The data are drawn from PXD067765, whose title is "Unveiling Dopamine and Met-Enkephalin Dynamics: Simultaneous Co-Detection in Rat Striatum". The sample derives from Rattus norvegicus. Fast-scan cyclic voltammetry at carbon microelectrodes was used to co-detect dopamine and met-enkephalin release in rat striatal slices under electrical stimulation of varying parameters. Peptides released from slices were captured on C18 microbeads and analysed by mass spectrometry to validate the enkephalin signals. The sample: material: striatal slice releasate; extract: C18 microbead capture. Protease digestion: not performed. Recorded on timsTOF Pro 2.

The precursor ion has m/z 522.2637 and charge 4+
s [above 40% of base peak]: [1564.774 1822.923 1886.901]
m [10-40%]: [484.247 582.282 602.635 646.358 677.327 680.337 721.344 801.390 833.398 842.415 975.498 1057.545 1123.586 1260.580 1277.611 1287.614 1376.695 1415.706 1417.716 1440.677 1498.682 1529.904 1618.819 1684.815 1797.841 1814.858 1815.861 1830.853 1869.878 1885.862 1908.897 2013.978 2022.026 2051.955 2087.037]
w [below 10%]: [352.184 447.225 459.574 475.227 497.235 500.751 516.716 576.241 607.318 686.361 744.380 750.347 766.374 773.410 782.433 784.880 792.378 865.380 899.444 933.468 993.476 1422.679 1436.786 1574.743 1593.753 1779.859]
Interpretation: AKGFGGKYGVQKDRM[+15.9949]DKNA (90%)
Modified residues: oxidation on M15 | Elemental formula: C89H144N28O28S | Theoretical neutral mass: 2085.0426 Da | Precursor mass error: -8.1 ppm | Bond coverage: 8 of 18 | Neutral mass: 2085.026 Da
Identified fragments: 447.225 y4, 497.235 y8^2+, 576.241 y5-H2O, 646.358 b7, 750.347 y6, 784.880 y13^2+, 792.378 b8-NH3, 833.398 y15-NH3^2+, 865.380 y7, 933.468 b17-NH3^2+, 993.476 y8, 1260.580 y11-NH3, 1277.611 y11, 1376.695 y12-CH4SO, 1422.679 y12-H2O, 1440.677 y12, 1618.819 y15-CH4SO, 1822.923 y17-CH4SO, 1869.878 y17-NH3, 1886.901 y17